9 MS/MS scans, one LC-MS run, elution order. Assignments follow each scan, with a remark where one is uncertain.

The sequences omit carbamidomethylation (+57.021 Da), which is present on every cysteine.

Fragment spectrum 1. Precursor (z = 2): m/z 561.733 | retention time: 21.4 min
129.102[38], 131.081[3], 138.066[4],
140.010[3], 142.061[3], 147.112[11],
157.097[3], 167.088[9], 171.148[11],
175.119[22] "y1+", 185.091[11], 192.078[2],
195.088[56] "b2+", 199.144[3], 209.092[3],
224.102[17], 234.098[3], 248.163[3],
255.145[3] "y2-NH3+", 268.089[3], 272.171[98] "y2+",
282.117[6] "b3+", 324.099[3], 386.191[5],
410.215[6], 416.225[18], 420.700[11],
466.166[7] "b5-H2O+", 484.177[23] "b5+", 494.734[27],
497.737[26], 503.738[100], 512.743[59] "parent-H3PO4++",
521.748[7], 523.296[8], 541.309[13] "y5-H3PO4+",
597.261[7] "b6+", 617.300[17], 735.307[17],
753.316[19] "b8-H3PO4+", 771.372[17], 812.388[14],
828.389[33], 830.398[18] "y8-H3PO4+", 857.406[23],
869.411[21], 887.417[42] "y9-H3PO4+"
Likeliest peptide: HGSSDISS[+79.9663]PR (0.95); alternatively HGSSDIS[+79.9663]SPR (0.05)
Explained intensity: 44%; Backbone bonds with an ion: 6 of 9; Protein match: BUD13 homolog (BUD13, Q9BRD0); Observed mass: 1121.451 Da; Order not shown by the fragments: H1-G2, S4-D5, S7-S8

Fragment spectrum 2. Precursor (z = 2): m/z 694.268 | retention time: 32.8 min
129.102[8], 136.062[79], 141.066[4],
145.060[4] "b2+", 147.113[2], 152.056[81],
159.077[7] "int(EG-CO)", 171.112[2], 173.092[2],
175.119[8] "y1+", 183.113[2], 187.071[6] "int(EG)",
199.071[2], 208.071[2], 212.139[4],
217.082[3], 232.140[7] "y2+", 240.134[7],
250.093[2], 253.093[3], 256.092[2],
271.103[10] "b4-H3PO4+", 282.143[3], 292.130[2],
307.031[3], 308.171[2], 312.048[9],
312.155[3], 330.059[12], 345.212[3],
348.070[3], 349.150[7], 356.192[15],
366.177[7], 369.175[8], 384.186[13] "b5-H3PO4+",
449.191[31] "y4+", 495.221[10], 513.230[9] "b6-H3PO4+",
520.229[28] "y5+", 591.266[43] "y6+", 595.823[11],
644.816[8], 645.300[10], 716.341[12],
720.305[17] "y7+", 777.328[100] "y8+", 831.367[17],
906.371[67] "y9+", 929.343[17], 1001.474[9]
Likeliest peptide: GSGS[+79.9663]LEGEAAGCGR (0.98)
Explained intensity: 48%; Backbone bonds with an ion: 9 of 13; Protein match: Rho GTPase-activating protein 30 (ARHGAP30, Q7Z6I6); Observed mass: 1386.521 Da; Order not shown by the fragments: G1-S2, G3-L5, G11-C12

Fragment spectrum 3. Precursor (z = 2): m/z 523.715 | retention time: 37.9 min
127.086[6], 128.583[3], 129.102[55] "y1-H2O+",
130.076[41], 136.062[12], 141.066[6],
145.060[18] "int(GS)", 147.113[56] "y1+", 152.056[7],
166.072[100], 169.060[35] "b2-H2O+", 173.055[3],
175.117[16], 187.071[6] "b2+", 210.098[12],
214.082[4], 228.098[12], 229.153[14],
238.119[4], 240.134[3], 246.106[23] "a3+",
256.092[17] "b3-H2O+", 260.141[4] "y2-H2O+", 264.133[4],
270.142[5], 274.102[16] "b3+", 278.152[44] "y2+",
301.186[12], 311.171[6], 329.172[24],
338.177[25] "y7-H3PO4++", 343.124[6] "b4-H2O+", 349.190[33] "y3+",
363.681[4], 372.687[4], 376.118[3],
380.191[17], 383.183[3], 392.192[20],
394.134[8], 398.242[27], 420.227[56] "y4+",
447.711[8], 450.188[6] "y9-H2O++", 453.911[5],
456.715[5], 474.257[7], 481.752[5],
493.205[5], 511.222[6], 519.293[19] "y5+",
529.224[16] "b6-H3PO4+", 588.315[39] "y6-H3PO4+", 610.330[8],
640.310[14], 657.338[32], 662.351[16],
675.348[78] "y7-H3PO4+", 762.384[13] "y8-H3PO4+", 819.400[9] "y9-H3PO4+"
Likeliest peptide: [+42.0106]-SGSSS[+79.9663]VAAMK (0.98)
Explained intensity: 54%; Backbone bonds with an ion: 7 of 9; Protein match: Guanine nucleotide-binding protein G(I)/G(S)/G(O) subunit gamma-5 (GNG5, P63218); Observed mass: 1045.415 Da; Order not shown by the fragments: S1-G2, S4-S5

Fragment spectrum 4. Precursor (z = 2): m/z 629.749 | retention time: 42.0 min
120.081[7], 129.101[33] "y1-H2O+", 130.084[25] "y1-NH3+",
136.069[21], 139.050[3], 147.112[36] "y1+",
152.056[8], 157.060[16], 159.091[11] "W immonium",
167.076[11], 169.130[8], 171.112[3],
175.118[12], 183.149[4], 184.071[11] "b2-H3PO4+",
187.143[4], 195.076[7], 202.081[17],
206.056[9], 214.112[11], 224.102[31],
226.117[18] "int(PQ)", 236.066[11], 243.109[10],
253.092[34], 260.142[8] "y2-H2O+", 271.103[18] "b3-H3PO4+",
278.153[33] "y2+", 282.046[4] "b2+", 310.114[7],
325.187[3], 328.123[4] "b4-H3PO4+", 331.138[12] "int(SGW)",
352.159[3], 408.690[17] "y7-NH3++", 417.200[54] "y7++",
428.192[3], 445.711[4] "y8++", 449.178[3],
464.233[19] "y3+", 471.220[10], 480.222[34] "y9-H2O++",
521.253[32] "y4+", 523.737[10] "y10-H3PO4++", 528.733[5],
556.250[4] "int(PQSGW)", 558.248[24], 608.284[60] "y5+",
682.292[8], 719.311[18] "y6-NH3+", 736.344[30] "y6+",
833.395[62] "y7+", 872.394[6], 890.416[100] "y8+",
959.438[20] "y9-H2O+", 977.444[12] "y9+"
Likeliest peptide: NS[+79.9663]SGPQSGWMK (0.50); alternatively NSS[+79.9663]GPQSGWMK (0.50)
Protein match: Protein SCAF11 (SCAF11, Q99590); Observed mass: 1257.483 Da

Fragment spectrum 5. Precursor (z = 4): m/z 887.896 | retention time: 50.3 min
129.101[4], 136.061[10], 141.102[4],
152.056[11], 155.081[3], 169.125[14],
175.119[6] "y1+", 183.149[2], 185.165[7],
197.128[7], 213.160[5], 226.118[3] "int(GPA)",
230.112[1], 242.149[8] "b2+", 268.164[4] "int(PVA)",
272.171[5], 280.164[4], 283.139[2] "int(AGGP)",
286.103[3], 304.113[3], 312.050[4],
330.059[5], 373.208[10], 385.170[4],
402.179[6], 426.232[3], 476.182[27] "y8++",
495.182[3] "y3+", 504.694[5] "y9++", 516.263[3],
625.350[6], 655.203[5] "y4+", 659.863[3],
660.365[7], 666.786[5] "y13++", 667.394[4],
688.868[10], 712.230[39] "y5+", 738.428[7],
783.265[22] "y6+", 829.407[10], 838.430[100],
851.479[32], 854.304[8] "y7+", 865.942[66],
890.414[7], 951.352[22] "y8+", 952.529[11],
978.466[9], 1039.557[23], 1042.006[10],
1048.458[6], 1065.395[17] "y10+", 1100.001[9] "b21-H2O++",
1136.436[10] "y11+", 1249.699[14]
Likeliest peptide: LQLGTSQEGQGQTASHGELLT[+79.9663]PVAGGPAAGCCCR (0.30); alternatively LQLGTS[+79.9663]QEGQGQTASHGELLTPVAGGPAAGCCCR (0.20); alternatively LQLGTSQEGQGQTAS[+79.9663]HGELLTPVAGGPAAGCCCR (0.15); alternatively LQLGT[+79.9663]SQEGQGQTASHGELLTPVAGGPAAGCCCR (0.10); alternatively something else (0.25)
Observed mass: 3547.555 Da

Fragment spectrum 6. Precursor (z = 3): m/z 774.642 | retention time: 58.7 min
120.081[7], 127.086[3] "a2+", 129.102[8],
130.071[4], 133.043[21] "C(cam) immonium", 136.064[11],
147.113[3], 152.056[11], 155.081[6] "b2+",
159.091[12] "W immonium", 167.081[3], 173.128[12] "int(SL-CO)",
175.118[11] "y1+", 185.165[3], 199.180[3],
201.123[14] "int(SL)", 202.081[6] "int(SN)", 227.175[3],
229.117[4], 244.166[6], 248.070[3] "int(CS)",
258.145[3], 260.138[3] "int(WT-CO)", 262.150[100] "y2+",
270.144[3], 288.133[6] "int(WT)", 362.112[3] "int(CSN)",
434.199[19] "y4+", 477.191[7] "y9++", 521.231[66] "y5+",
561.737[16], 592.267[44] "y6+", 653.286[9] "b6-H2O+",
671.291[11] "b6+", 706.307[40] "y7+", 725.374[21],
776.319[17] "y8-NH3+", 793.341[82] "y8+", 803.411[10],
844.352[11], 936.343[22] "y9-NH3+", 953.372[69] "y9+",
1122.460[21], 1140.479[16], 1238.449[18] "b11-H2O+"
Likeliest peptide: GPGSWWTS[+79.9663]TESLCSNASGDSR (0.40); alternatively GPGSWWTST[+79.9663]ESLCSNASGDSR (0.25); alternatively GPGSWWT[+79.9663]STESLCSNASGDSR (0.15); alternatively GPGSWWTSTES[+79.9663]LCSNASGDSR (0.10)
Protein match: KN motif and ankyrin repeat domain-containing protein 2 (KANK2, Q63ZY3); Observed mass: 2320.904 Da

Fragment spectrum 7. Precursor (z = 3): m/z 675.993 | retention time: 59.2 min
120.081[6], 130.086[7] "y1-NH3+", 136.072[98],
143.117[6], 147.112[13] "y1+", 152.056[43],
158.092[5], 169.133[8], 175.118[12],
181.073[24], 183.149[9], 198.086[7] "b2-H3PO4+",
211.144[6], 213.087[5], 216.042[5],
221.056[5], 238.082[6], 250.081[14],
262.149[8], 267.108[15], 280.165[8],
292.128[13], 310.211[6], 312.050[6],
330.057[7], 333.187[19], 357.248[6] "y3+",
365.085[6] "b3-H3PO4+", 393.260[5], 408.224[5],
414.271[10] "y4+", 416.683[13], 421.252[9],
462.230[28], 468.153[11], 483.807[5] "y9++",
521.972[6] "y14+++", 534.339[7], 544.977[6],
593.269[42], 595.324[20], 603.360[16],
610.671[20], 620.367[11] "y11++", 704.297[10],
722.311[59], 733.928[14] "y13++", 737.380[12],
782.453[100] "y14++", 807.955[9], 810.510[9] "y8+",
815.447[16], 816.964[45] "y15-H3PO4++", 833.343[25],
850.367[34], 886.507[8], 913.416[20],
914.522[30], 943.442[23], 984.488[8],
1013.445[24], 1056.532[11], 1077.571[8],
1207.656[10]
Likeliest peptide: S[+79.9663]QS[+79.9663]PINCIRPSVLGPLK (0.99)
Explained intensity: 22%; Backbone bonds with an ion: 8 of 16; Protein match: PPP2R1A-PPP2R2A-interacting phosphatase regulator 1 (PABIR1, Q96E09); Observed mass: 2024.957 Da; Order not shown by the fragments: S1-S3, I5-N6, C7-I8, P10-L13, P15-L16

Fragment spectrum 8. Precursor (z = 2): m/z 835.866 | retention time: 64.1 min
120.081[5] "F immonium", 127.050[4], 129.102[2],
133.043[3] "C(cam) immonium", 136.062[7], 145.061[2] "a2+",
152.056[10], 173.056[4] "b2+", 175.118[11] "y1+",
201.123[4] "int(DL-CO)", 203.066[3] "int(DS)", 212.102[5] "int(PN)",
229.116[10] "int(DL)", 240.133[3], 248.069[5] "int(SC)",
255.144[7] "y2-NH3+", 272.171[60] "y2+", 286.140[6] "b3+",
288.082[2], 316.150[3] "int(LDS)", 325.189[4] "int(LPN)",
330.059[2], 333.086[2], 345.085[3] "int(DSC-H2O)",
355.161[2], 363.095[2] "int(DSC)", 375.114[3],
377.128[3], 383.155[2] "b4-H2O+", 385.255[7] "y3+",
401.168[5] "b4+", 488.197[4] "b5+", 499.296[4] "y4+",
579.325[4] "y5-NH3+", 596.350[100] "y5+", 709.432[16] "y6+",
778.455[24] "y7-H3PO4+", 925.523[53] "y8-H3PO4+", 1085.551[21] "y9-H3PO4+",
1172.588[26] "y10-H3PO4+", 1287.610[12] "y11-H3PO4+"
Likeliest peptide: GDLDSCFS[+79.9663]LPNIPR (0.99)
Explained intensity: 92%; Backbone bonds with an ion: 10 of 13; Protein match: DENN domain-containing protein 1C (DENND1C, Q8IV53); Observed mass: 1669.717 Da; Order not shown by the fragments: G1-D2, C6-S8

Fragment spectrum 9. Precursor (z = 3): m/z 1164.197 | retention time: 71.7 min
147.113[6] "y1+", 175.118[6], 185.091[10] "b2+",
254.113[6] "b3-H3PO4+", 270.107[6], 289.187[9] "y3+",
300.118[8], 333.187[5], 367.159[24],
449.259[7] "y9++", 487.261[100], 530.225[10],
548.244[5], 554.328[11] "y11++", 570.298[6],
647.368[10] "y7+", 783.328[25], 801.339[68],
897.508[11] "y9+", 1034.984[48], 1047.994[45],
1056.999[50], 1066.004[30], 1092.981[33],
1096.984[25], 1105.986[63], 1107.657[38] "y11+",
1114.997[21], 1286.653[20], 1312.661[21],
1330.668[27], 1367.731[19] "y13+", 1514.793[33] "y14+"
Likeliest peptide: SPS[+79.9663]PSQYSMVSDAETESIFMEPIHLSSAIAAK (0.25); alternatively S[+79.9663]PSPSQYSMVSDAETESIFMEPIHLSSAIAAK (0.15); alternatively SPSPSQY[+79.9663]SMVSDAETESIFMEPIHLSSAIAAK (0.15); alternatively SPSPSQYSMVS[+79.9663]DAETESIFMEPIHLSSAIAAK (0.05); alternatively something else (0.40)
Observed mass: 3489.569 Da

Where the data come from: The sample is from Homo sapiens. Recorded for this sample: material: cancer cell line. Digestion was done with trypsin. These spectra were measured on Q Exactive Plus.